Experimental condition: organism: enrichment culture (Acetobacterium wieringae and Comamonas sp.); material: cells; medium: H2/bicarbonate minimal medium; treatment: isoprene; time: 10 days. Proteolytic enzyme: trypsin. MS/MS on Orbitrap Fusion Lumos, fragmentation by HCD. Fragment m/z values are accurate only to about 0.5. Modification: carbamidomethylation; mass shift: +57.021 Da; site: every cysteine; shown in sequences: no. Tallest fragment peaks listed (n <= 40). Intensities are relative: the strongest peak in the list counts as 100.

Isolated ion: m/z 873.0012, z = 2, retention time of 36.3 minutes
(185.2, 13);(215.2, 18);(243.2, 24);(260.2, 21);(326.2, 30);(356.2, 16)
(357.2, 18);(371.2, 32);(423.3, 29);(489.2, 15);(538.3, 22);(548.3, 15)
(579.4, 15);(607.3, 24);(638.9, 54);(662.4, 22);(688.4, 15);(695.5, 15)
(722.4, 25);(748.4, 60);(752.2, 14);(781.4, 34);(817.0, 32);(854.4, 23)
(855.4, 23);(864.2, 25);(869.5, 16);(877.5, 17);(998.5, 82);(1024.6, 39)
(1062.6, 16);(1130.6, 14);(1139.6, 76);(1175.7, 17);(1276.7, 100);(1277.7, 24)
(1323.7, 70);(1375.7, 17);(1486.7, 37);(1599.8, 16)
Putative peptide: EIILTLDKETETVLK (confidence 0.90)
Share of listed intensity explained: 36%
Cleavages seen: 6 of 14
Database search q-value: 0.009
Neutral mass: 1743.988 Da
Order not shown by the fragments: E1-I2, D7-V13, L14-K15
Peaks accounted for: 215.2 = a2, 243.2 = b2, 260.2 = y2, 356.2 = b3, 638.9 = y11(2+), 695.5 = y12(2+), 752.2 = y13(2+), 864.2 = precursor-H2O(2+), 1062.6 = y9, 1139.6 = b10-NH3, 1175.7 = y10, 1276.7 = y11, 1277.7 = y11 13C